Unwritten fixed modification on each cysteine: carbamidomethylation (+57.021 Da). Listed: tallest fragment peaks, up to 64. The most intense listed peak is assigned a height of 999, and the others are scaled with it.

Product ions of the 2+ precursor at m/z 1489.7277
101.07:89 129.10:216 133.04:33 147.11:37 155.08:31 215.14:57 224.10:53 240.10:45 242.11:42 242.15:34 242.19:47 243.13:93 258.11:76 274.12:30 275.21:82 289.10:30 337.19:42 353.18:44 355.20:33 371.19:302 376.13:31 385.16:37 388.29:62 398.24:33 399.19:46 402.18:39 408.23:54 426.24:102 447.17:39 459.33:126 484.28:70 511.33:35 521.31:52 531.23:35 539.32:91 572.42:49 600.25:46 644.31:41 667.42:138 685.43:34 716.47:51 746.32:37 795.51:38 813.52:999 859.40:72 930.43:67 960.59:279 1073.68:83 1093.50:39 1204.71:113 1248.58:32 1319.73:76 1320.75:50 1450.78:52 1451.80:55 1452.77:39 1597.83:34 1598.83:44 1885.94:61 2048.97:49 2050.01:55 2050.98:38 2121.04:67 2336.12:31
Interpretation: IEQLCSGAAYCQFMDMLFPGSIALKK 0.99
Modifications: only the fixed ones | Calculated monoisotopic mass: 2977.4210 Da | Mass error: +6.7 ppm | Backbone bonds with an ion: 19 of 25
Ion assignments:
- y8, 813.52
- b3, 371.19
- y9, 960.59
- y1-H2O, 129.10
- y4, 459.33
- y11, 1204.71
- internal-PGSIA, 426.24
- b2, 243.13
- internal-PGSIAL, 539.32
- imm. Q, 101.07
- y10, 1073.68
- y2, 275.21
- internal-EQ, 258.11
- y12, 1319.73
- b8, 859.40
- b4, 484.28
- b9, 930.43
- y3, 388.29
- y16, 1885.94
- a2, 215.14
- internal-PGS-H2O, 224.10
- y13, 1450.78
- y7, 716.47
- y5, 572.42
- internal-LK, 242.19
- internal-EQ-H2O, 240.10
- b3-H2O, 353.18
- internal-PGS, 242.11
- b5, 644.31
- internal-QLC, 402.18
- b10, 1093.50
- y8-H2O, 795.51
- y1, 147.11
- internal-EQLC, 531.23
- internal-QL, 242.15
- internal-PGSI, 355.20
- imm. C(cam), 133.04
- internal-CSGA, 376.13
- internal-PG, 155.08
- internal-LC, 274.12
- internal-CQ, 289.10

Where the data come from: Source organism: Homo sapiens. Conditions of this sample: material: cell line; strain: IOSE397. Digestion enzyme: trypsin. Spectra were acquired by HCD fragmentation.